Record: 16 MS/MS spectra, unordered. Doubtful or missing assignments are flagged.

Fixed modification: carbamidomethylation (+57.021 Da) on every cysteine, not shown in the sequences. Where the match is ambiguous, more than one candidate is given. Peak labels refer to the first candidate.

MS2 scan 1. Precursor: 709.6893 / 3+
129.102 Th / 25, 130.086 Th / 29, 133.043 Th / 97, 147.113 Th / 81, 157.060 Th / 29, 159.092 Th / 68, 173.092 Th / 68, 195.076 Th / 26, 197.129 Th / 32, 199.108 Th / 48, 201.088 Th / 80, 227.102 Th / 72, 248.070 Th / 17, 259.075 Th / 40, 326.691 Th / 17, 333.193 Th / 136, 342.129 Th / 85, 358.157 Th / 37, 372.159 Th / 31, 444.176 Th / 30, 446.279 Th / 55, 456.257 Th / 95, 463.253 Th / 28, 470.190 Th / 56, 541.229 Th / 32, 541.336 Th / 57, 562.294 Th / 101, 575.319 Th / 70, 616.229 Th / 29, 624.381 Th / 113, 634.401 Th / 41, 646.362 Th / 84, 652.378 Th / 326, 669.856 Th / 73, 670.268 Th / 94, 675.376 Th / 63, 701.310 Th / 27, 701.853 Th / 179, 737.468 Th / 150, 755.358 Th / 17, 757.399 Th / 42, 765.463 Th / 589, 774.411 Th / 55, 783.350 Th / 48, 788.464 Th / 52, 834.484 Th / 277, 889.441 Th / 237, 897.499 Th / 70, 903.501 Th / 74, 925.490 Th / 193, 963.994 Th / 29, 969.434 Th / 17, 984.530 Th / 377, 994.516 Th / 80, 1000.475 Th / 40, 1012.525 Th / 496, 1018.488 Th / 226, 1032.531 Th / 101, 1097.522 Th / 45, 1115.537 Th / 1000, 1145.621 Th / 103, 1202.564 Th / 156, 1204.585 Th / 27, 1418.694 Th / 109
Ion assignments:
147.113 y1
333.193 y2
446.279 y3
575.319 y4
646.362 y5
774.411 y6
889.441 y7
1018.488 y8
1115.537 y9
1202.564 y10
963.994 y16^2
201.088 b2
456.257 b4
652.378 b6
326.691 b6^2
765.463 b7
925.490 b8
463.253 b8^2
1012.525 b9
129.102 y1-H2O
130.086 y1-NH3
1000.475 y8-H2O
1097.522 y9-H2O
994.516 b9-H2O
173.092 a2
624.381 a6
737.468 a7
897.499 a8
984.530 a9
197.129 int. PV
199.108 int. PE-CO
227.102 int. PE
248.070 int. CS
342.129 int. PED
444.176 int. EDQA
470.190 int. PEDQ
541.229 int. PEDQA
670.268 int. PEDQAE
133.043 imm C(cam)
159.092 imm W
Top candidate: AEVRPVLCSPEDQAELWK
Conf.: very strong, 99%
PTMs: only the fixed ones
Error: -0.3 ppm
Intensity explained: 78%
Neutral mass: 2126.046 Da

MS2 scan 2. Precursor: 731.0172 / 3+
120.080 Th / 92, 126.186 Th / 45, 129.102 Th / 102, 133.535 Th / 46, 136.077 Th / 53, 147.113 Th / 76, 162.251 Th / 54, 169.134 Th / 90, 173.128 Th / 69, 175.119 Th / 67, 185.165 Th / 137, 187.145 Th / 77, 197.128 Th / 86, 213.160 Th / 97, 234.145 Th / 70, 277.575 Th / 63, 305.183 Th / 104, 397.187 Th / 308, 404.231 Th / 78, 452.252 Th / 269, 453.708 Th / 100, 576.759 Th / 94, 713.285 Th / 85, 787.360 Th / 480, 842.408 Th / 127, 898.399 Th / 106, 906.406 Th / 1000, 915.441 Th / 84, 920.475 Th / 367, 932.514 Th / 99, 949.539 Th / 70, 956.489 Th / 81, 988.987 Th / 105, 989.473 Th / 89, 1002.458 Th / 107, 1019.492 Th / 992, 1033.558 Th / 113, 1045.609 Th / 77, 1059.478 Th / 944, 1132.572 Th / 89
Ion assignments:
147.113 y1
234.145 y2
305.183 y3
452.252 y4
787.360 y7
1002.458 y9
1059.478 y10
906.406 b8
453.708 b8^2
1019.492 b9
1132.572 b10
129.102 y1-H2O
898.399 y8-NH3
842.408 b8-CH4SO
120.080 imm F
136.077 imm Y
Top candidate: KPM[+15.9949]DVFGDLLGSQGYDFASK
Conf.: strong, 90%
PTMs: oxidation on M3
Error: -0.3 ppm
Intensity explained: 66%
Neutral mass: 2190.030 Da

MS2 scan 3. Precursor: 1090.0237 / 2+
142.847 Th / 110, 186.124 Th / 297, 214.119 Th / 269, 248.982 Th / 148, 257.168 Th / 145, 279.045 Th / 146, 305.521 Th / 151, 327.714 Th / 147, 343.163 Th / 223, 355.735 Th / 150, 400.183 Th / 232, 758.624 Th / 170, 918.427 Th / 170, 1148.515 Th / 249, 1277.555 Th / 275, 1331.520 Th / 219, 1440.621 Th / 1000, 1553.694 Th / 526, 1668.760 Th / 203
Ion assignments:
1148.515 y11
1277.555 y12
1440.621 y13
1553.694 y14
214.119 b2
343.163 b3
400.183 b4
186.124 a2
Top candidate: NVEGLLIYEDDSSGLNDTPK
Conf.: strong, 90%
PTMs: none
Error: +0.0 ppm
Intensity explained: 64%
Neutral mass: 2178.033 Da

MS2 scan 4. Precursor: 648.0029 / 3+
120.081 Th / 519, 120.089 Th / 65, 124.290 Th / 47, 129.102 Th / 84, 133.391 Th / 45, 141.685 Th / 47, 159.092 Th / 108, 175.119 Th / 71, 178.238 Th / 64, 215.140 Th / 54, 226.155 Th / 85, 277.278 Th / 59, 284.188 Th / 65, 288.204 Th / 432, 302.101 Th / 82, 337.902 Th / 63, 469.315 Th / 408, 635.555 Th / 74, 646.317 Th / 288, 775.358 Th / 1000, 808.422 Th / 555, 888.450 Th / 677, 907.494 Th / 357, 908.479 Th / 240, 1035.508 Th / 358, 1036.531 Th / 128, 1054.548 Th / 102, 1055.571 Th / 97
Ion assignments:
175.119 y1
288.204 y2
646.317 y5
775.358 y6
888.450 y7
1035.508 y8
808.422 b8
907.494 b9
1054.548 b10
1036.531 b10-H2O
226.155 int. PK
120.081 imm F
Top candidate: APKPEDLGVFLENEDIR
Conf.: strong, 90%
PTMs: none
Error: +1.3 ppm
Intensity explained: 74%
Neutral mass: 1940.987 Da

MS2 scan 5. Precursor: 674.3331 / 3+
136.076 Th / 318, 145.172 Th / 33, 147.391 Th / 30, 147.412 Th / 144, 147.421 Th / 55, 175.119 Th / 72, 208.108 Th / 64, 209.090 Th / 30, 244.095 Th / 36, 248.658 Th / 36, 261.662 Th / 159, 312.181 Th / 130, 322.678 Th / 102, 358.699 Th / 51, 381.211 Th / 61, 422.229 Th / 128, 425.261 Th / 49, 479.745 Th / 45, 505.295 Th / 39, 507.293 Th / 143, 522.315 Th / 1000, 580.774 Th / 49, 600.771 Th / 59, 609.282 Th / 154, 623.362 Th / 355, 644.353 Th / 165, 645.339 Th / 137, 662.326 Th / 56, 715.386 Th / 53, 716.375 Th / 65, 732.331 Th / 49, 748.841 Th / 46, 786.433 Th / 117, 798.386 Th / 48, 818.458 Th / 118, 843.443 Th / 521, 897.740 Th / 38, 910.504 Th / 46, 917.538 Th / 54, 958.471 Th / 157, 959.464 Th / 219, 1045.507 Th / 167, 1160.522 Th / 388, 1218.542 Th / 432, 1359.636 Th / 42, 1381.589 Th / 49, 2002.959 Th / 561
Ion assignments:
175.119 y1
312.181 y2
425.261 y3
522.315 y4
261.662 y4^2
623.362 y5
786.433 y6
843.443 y7
422.229 y7^2
958.471 y8
479.745 y8^2
1045.507 y9
1160.522 y10
580.774 y10^2
1359.636 y12
748.841 y13^2
798.386 y14^2
505.295 y4-NH3
208.108 b2-H2O
209.090 b2-NH3
507.293 b5-H2O
644.353 b6-H2O
645.339 b6-NH3
322.678 b6-H2O^2
715.386 b7-H2O
716.375 b7-NH3
959.464 b9-NH3
1218.542 b12-NH3
609.282 b12-H2O^2
1381.589 b13-NH3
244.095 int. QD
136.076 imm Y
Top candidate: QPSLVHAQDSDGYTPLHR
Conf.: very strong, 99%
PTMs: none
Error: +0.6 ppm
Intensity explained: 80%
Neutral mass: 2019.977 Da

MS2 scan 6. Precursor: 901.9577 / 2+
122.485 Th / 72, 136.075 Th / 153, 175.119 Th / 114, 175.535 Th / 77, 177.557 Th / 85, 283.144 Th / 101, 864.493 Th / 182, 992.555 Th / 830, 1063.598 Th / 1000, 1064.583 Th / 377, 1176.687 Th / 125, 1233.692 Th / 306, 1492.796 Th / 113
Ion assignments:
175.119 y1
864.493 y8
992.555 y10
1063.598 y11
1176.687 y12
1233.692 y13
1492.796 y16
283.144 a2
136.075 imm Y
Top candidate: YFGSDGIAGASIAAYALR
Conf.: strong, 90%
PTMs: none
Error: +0.5 ppm
Intensity explained: 83%
Neutral mass: 1801.901 Da

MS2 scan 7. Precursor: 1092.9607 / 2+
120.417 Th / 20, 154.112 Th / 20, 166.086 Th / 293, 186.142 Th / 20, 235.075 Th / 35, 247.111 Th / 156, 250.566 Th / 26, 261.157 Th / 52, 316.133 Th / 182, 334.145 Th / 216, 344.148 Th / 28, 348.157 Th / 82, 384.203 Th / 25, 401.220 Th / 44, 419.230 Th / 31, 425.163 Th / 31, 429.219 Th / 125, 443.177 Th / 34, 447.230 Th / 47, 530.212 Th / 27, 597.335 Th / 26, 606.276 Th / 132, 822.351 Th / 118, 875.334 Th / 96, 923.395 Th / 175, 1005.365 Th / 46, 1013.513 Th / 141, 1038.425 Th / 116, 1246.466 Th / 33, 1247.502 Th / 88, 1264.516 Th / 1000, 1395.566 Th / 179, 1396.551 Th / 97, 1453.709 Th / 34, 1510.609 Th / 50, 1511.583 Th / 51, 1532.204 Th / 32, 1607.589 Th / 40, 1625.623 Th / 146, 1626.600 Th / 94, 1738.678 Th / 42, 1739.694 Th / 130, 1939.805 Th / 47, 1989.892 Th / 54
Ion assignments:
261.157 y2
606.276 y5
822.351 y7
923.395 y8
1038.425 y9
1264.516 y11
1395.566 y12
1510.609 y13
1625.623 y14
247.111 b2
334.145 b3
447.230 b4
1247.502 y11-NH3
1607.589 y14-H2O
316.133 b3-H2O
429.219 b4-H2O
235.075 int. M[+15.9949]S
344.148 int. LDD
443.177 int. PEDT
530.212 int. PEDTS
Top candidate: VM[+15.9949]SLLDDMPEDTSETDENK
Conf.: very strong, 99%
PTMs: oxidation on M2
Error: -0.8 ppm
Intensity explained: 66%
Neutral mass: 2183.907 Da

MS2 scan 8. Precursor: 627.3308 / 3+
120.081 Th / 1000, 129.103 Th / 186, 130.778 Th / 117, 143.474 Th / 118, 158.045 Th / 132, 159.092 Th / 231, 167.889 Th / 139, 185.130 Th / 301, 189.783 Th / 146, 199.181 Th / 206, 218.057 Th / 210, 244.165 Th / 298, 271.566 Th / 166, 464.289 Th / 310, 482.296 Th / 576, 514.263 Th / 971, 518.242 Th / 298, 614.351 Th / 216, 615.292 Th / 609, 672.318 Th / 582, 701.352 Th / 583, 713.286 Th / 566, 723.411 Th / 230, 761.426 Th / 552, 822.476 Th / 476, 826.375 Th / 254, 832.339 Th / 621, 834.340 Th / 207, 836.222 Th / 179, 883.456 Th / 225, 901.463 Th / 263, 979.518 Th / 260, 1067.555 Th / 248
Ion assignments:
244.165 y2
614.351 y5
761.426 y6
979.518 y8
701.352 b6
901.463 b8
129.103 y1-H2O
883.456 b8-H2O
120.081 imm F
Top candidate: KLSDEQLSFAFEQLPK
Conf.: strong, 90%
PTMs: none
Error: -1.1 ppm
Intensity explained: 31%
Neutral mass: 1878.971 Da

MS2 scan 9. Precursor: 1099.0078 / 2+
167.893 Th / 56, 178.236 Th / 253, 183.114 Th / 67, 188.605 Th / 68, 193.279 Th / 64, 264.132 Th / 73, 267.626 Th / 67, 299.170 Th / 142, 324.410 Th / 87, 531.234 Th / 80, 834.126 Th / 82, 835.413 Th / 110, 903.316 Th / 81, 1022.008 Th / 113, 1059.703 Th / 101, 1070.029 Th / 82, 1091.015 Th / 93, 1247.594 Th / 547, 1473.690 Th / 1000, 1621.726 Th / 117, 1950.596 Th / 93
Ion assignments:
835.413 y8
1247.594 y11
1473.690 y13
299.170 b3
Top candidate: LGQYDFPEPEWSNVSTEAK
Conf.: weak, 60%
Also possible: something unlisted, weak, 40%
Neutral mass: 2196.001 Da

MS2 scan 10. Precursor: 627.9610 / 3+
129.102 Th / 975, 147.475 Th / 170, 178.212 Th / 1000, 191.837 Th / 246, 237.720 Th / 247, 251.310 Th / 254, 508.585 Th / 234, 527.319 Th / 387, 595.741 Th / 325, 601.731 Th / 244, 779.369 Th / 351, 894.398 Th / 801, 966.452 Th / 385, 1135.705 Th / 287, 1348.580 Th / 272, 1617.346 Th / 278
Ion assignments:
779.369 y6
894.398 y7
527.319 b5
129.102 y1-H2O
Top candidate: KVEAVM[+15.9949]ENADMSEREK
Conf.: weak, 60%
Also possible: something unlisted, weak, 40%
Neutral mass: 1880.861 Da

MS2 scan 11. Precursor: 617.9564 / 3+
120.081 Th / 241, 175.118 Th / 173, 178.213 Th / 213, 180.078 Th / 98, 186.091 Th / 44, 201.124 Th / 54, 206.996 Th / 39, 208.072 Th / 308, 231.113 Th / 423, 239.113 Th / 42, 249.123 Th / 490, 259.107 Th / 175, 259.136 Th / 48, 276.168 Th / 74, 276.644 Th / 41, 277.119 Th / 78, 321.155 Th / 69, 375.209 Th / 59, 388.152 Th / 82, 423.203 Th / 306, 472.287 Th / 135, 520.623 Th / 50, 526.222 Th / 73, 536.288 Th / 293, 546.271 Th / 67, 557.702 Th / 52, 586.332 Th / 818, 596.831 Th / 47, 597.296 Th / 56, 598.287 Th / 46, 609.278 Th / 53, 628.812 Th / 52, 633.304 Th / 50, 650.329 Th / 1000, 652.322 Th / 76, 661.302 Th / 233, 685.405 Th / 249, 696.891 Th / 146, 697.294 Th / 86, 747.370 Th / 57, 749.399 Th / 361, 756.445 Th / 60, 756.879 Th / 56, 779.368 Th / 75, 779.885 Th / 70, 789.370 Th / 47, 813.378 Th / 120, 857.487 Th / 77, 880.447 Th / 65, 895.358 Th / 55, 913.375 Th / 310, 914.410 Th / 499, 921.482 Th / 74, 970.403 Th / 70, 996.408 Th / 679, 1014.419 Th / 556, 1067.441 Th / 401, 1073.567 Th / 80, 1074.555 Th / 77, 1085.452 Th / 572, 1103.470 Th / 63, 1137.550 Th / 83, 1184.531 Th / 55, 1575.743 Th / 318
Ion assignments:
175.118 y1
276.168 y2
423.203 y3
536.288 y4
650.329 y5
749.399 y6
921.482 y8
1137.550 y10
1575.743 y14
277.119 b2
1103.470 b10
259.136 y2-NH3
472.287 y4-CH4SO
586.332 y5-CH4SO
633.304 y5-NH3
685.405 y6-CH4SO
857.487 y8-CH4SO
1073.567 y10-CH4SO
628.812 y11-H2O^2
779.368 y14-H2O^2
259.107 b2-H2O
388.152 b3-H2O
697.294 b6-H2O
913.375 b8-H2O
1014.419 b9-H2O
1085.452 b10-H2O
1184.531 b11-H2O
249.123 a2
239.113 int. TH
120.081 imm F
Top candidate: EFEATHSETAVNLM[+15.9949]TR
Conf.: very strong, 99%
PTMs: oxidation on M14
Error: +0.3 ppm
Intensity explained: 61%
Neutral mass: 1850.847 Da

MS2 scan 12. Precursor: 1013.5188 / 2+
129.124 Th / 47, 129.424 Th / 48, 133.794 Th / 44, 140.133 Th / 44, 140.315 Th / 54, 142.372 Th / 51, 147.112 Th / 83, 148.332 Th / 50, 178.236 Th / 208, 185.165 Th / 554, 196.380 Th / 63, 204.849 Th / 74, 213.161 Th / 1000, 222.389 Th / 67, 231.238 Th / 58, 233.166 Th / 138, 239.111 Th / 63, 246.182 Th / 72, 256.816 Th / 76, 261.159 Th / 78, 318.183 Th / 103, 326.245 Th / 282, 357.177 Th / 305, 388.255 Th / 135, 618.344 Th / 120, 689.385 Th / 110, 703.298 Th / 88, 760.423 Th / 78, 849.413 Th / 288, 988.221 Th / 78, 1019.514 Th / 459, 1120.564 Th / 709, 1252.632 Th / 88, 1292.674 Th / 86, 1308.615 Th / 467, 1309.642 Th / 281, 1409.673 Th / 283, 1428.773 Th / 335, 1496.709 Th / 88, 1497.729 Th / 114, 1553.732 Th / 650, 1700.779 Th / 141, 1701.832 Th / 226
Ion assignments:
147.112 y1
246.182 y2
388.255 y4
618.344 y6
689.385 y7
849.413 y8
1019.514 y10
1120.564 y11
1308.615 y13
1409.673 y14
1496.709 y15
1553.732 y16
1700.779 y17
213.161 b2
326.245 b3
185.165 a2
233.166 int. IF-CO
261.159 int. IF
318.183 int. IFG
Top candidate: IVIFGSTGMTGLCATEAAVK
Conf.: very strong, 99%
PTMs: only the fixed ones
Error: -2.2 ppm
Intensity explained: 69%
Neutral mass: 2025.023 Da

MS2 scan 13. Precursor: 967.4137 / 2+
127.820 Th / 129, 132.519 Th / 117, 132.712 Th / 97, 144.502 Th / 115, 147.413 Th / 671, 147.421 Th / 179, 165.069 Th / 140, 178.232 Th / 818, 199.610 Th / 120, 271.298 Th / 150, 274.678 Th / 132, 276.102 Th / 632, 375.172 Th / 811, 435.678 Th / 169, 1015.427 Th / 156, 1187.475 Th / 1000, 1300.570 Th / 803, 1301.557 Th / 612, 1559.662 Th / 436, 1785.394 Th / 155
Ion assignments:
1015.427 y8
1187.475 y10
1300.570 y11
1559.662 y13
276.102 b2
375.172 b3
Top candidate: M[+15.9949]QVCVLGDQQHCDEAK
Conf.: strong, 90%
PTMs: oxidation on M1
Error: +0.0 ppm
Intensity explained: 52%
Neutral mass: 1932.813 Da

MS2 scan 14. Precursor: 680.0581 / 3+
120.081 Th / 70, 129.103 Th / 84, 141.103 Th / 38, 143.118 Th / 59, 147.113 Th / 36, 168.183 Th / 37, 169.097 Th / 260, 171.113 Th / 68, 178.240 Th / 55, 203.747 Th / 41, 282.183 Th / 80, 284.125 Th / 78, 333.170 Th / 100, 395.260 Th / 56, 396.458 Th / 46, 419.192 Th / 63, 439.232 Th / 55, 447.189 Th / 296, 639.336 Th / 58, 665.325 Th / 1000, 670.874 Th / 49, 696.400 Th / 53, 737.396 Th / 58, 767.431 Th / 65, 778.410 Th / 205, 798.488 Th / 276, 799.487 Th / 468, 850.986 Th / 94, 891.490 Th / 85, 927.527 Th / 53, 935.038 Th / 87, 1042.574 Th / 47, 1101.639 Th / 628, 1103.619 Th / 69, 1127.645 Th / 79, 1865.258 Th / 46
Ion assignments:
439.232 y3
665.325 y5
333.170 y5^2
778.410 y6
891.490 y7
1101.639 y9
737.396 y12^2
171.113 b2
143.118 a2
141.103 int. AP-CO
169.097 int. AP
282.183 int. PAI
639.336 int. PAILED
Top candidate: VAPAILEDKPLIIPEYTR
Conf.: strong, 90%
PTMs: none
Error: +0.7 ppm
Intensity explained: 55%
Neutral mass: 2037.152 Da

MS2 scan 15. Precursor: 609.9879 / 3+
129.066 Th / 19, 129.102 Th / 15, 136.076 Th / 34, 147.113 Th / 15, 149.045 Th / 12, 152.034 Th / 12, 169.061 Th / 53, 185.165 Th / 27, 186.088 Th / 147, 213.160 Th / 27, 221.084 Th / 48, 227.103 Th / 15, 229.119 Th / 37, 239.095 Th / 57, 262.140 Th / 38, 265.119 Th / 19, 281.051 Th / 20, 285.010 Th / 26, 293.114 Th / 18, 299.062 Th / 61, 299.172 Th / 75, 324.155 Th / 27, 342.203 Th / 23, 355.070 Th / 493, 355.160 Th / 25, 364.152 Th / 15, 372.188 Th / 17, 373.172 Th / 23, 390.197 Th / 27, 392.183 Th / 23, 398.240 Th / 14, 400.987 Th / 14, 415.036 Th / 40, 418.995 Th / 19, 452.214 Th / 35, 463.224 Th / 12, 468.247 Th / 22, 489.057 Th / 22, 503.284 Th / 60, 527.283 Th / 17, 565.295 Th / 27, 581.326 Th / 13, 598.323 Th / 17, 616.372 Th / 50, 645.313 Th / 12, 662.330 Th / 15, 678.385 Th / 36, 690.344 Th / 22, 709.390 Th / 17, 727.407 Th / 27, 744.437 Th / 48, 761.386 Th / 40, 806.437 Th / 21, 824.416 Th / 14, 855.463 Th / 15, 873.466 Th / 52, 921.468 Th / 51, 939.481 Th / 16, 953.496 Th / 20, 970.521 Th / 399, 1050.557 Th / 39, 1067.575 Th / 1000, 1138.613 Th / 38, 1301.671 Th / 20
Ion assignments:
147.113 y1
262.140 y2
390.197 y3
503.284 y4
616.372 y5
873.466 y7
970.521 y8
1067.575 y9
1138.613 y10
1301.671 y11
186.088 b2
299.172 b3
398.240 b4
527.283 b5
690.344 b6
761.386 b7
129.102 y1-H2O
372.188 y3-H2O
373.172 y3-NH3
727.407 y6-NH3
855.463 y7-H2O
953.496 y8-NH3
1050.557 y9-NH3
169.061 b2-NH3
185.165 int. LV-CO
213.160 int. LV
227.103 int. PE
229.119 int. VE
265.119 int. EY-CO
293.114 int. EY
324.155 int. PPE
342.203 int. LVE
355.160 int. PEQ
364.152 int. EYA
392.183 int. VEY
452.214 int. PPEQ
468.247 int. PEQL
565.295 int. PPEQL
581.326 int. PEQLL
678.385 int. PPEQLL
709.390 int. PEQLLQ
136.076 imm Y
Top candidate: GQLVEYAPPEQLLQDK
Conf.: very strong, 99%
PTMs: none
Error: +0.2 ppm
Intensity explained: 72%
Neutral mass: 1826.942 Da

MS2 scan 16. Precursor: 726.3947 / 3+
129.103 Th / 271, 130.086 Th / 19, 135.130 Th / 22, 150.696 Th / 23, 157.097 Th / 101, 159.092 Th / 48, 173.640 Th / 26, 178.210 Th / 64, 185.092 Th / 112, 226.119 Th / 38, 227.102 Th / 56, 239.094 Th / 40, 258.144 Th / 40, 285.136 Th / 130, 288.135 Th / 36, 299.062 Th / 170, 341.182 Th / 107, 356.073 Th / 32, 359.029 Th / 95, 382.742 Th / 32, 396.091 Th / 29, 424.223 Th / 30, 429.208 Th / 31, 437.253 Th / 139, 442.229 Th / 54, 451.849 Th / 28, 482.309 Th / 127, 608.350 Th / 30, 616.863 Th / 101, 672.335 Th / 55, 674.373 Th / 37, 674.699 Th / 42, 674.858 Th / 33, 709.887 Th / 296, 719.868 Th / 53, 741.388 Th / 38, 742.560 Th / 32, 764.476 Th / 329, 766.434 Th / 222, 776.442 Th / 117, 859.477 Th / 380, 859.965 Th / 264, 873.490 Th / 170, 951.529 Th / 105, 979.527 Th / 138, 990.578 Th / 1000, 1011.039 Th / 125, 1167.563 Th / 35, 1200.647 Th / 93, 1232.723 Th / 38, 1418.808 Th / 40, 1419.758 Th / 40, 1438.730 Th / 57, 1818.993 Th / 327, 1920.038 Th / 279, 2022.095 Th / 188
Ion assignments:
482.309 y4
764.476 y7
382.742 y7^2
990.578 y9
1232.723 y11
616.863 y11^2
674.373 y12^2
709.887 y13^2
766.434 y14^2
859.477 y15^2
1818.993 y16
1920.038 y17
1011.039 y18^2
157.097 b2
258.144 b3
608.350 y11-NH3^2
951.529 y17-H2O^2
341.182 b4-H2O
442.229 b5-H2O
741.388 b7-H2O
129.103 a2
227.102 int. PE
288.135 int. TW
429.208 int. ADNK
159.092 imm W
Top candidate: GVTTTWLADNKPEPGKPLPR
Conf.: very strong, 99%
PTMs: none
Error: -0.8 ppm
Intensity explained: 64%
Neutral mass: 2176.162 Da

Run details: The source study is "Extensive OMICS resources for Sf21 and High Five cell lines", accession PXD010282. Organisms in this study: Spodoptera frugiperda and Trichoplusia ni. Proteins were proteolysed with trypsin. Charge deconvolution was applied to those fragments whose charge was readable.